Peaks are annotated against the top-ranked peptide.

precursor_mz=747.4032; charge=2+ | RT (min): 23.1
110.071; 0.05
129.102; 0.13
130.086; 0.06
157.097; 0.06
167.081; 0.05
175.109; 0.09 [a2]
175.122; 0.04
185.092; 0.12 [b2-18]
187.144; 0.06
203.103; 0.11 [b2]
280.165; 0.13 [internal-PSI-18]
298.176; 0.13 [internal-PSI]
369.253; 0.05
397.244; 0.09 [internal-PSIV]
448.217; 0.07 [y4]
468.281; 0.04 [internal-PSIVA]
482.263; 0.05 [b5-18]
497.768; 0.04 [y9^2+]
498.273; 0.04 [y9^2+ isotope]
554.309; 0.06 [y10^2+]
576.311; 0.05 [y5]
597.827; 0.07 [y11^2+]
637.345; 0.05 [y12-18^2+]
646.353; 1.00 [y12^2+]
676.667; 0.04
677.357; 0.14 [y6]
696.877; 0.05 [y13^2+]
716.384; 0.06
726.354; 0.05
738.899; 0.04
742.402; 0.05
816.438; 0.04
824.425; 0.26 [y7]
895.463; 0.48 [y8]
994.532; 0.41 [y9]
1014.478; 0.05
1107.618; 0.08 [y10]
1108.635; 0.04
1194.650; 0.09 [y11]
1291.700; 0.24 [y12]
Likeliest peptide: TTPSIVAFTKSGER
Posterior probability: 0.99
Modified residues: none
Molecular formula: C65H108N18O22
Cleavages seen: 10 of 13
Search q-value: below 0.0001
Observed mass: 1492.792 Da
Residues whose order the peaks leave open: S11-R14

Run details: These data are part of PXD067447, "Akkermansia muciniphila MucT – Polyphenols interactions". The sample was prepared from Akkermansia muciniphila ATCC BAA-835. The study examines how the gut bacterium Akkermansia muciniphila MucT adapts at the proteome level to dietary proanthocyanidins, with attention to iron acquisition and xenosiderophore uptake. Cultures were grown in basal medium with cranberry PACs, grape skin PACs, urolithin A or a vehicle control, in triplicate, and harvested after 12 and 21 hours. The protein sample was treated with trypsin for digestion. Fragment spectra were generated by HCD and measured on Orbitrap Exploris 480.